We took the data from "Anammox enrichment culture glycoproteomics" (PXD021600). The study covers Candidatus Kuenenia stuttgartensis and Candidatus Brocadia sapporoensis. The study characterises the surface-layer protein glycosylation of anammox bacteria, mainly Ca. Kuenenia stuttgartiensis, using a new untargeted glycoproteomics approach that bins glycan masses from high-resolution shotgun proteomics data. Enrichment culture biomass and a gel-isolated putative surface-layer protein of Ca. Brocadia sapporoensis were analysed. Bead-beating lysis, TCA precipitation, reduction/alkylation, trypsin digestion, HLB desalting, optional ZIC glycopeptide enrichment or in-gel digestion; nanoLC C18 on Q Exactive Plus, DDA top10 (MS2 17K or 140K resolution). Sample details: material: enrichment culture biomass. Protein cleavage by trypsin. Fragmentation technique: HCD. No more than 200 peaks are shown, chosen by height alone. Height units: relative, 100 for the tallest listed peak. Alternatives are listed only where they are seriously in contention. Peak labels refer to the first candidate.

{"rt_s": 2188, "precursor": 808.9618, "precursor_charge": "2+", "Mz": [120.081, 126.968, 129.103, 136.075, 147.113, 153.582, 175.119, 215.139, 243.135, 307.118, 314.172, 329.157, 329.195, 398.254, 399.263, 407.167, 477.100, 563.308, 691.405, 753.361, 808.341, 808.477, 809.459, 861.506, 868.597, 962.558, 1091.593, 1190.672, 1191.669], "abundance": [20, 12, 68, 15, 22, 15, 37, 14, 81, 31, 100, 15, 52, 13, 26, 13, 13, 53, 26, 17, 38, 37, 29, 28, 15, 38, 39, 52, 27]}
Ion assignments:
y1 175.12
y3 329.20
y5 563.31
y6 691.41
y8 861.51
y9 962.56
y10 1091.59
y11 1190.67
b2 243.14
b3 314.17
a2 215.14
y11 13C 1191.67
What it could be: {"LEAIVETGIKPHPGR": "very strong, 99%"}
Modified residues: none
Calculated mass: 1615.9046 Da
Precursor error: +2.8 ppm
Share of listed intensity explained: 58%
Cleavages seen: 10 of 14
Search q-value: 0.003
Species: Kuenenia stuttgartiensis
Observed mass: 1615.909 Da